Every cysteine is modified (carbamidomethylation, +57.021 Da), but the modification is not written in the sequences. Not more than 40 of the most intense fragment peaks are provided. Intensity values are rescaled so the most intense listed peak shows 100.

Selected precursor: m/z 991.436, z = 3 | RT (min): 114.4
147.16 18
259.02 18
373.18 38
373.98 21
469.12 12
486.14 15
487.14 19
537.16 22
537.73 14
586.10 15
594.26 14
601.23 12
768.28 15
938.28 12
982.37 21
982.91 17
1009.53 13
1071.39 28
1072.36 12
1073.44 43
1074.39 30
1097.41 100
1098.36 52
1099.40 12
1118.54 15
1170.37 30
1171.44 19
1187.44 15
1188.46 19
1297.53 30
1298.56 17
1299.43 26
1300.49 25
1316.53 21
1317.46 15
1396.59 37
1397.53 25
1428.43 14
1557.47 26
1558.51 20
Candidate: AGPGADTGEEGEVEEEVENPEM[+15.9949]VDLPEK (0.90)
PTMs: oxidation on M22; Elemental formula: C122H190N30O54S; Theoretical neutral mass: 2971.2764 Da; Share of listed intensity explained: 48%; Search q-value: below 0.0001; Source protein: Metastasis-associated protein MTA1 (Mta1, Q8K4B0); Location: 71-98; Species: Mus musculus
Assigned peaks:
y9	1073.44
y3	373.18
b13	1170.37
y9 isotope	1074.39
b12	1071.39
b14	1299.43
b16	1557.47
y9²⁺	537.16
y11	1316.53
b16 isotope	1558.51
b13 isotope	1171.44
y2-NH3	259.02
y1	147.16
y4	486.14
y10	1187.44
y11 isotope	1317.46
b15	1428.43
y10²⁺	594.26
b6	469.12
b12 isotope	1072.36
y5	601.23

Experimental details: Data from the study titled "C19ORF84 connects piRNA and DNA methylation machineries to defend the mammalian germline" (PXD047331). Organism of origin: Mus musculus. Peptides were produced with trypsin as the protease. Data were collected with HCD fragmentation on Orbitrap Fusion Lumos. MS2 resolution: low (0.5 m/z tolerance).